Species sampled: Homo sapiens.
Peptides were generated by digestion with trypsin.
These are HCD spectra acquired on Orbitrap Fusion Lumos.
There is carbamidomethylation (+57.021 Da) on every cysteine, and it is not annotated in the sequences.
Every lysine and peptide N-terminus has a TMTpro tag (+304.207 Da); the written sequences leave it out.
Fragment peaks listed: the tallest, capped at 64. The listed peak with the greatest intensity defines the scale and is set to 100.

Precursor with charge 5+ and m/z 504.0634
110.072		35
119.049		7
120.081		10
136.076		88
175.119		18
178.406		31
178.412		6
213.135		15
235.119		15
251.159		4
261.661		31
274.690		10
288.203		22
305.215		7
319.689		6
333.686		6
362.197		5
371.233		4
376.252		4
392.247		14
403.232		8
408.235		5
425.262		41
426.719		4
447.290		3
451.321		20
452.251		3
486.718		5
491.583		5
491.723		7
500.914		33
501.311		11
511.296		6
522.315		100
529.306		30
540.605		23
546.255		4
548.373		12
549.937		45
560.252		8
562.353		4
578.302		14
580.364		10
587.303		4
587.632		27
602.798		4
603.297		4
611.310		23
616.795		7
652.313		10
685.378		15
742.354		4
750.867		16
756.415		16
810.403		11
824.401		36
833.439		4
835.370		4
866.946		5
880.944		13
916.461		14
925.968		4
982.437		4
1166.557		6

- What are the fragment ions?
  y1 (175.119); y2 (288.203); y3 (425.262); y3^2 (213.135); y4 (522.315); y4^2 (261.661); y5 (685.378); y6 (756.415); y15^2 (925.968); b1 (392.247); b2 (529.306); b3^2 (333.686); b4^2 (362.197); b5^2 (426.719); b10^2 (750.867); b10^3 (500.914); b11^2 (824.401); b11^3 (549.937); b12^2 (880.944); b12^3 (587.632); b13^2 (916.461); b13^3 (611.310); y3-NH3 (408.235); b2-H2O (511.296); b10-NH3^2 (742.354); a2 (501.311); PH internal (235.119); H immonium (110.072); F immonium (120.081); Y immonium (136.076); intact tag (305.215)

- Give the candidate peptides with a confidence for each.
  SHHGEHERPEFIAYPHLR
ID confidence: secure, 99%

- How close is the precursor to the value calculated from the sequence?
  We calculate m/z 504.0631, so the error is +0.5 ppm.

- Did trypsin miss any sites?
  No missed sites.